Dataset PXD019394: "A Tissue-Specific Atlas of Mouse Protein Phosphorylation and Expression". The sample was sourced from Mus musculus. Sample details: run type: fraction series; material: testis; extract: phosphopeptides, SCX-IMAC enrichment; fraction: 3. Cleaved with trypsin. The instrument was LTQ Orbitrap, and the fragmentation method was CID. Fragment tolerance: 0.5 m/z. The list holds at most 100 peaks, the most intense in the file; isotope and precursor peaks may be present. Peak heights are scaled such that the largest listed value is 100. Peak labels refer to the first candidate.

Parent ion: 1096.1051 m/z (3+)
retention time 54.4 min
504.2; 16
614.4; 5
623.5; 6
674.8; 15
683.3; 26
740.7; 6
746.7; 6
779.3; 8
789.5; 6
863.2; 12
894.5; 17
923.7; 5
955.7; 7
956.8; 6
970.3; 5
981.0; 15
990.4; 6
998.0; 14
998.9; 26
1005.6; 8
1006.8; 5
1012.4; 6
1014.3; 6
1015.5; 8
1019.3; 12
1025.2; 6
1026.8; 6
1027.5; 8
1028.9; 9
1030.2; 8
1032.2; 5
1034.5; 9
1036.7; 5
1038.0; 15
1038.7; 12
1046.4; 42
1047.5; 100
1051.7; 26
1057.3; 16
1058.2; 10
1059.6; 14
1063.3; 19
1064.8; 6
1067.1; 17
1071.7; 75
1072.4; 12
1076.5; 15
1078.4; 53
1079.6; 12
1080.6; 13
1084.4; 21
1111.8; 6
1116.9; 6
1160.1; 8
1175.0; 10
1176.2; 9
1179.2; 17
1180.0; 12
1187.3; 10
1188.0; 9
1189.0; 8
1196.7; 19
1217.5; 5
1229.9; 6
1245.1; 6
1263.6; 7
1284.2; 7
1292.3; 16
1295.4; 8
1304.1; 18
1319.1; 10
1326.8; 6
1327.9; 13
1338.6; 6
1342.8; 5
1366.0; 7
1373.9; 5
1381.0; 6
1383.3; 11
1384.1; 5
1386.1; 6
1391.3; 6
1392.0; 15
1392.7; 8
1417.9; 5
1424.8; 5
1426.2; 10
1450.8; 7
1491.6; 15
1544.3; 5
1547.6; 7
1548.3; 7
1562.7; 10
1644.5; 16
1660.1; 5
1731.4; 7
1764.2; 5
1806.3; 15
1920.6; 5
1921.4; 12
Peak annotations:
- 504.2: y4
- 779.3: y6 +FQ
- 1080.6: y9 +GED
- 683.3: y12(2+) +NGN
- 740.7: y13(2+) +D
- 1292.3: y22(2+)
- 1366.0: y23(2+) +F
- 863.2: b7
- 1019.3: b9 +GV
- 1179.2: b10 +C[+57.0215]
- 1921.4: b16
- 1196.7: b21(2+)
- 1327.9: b23(2+) +DF
- 1392.0: b24(2+) +Q
- 1175.0: y20-18(2+)
- 998.0: b18-98(2+)
- 1188.0: b21-18(2+)
- 1342.8: b24-98(2+)
- 1450.8: b26-98(2+)
- 1547.6: b27-18(2+)
Suggested sequence: LPPTFFC[+57.0215]GVC[+57.0215]S[+79.9663]DTDEDNGNGEDFQSELR
Confidence in the match: favoured
Alternatives: LPPTFFC[+57.0215]GVC[+57.0215]SDT[+79.9663]DEDNGNGEDFQSELR [outside chance]; LPPT[+79.9663]FFC[+57.0215]GVC[+57.0215]SDTDEDNGNGEDFQSELR [outside chance]
Observed mass: 3285.293 Da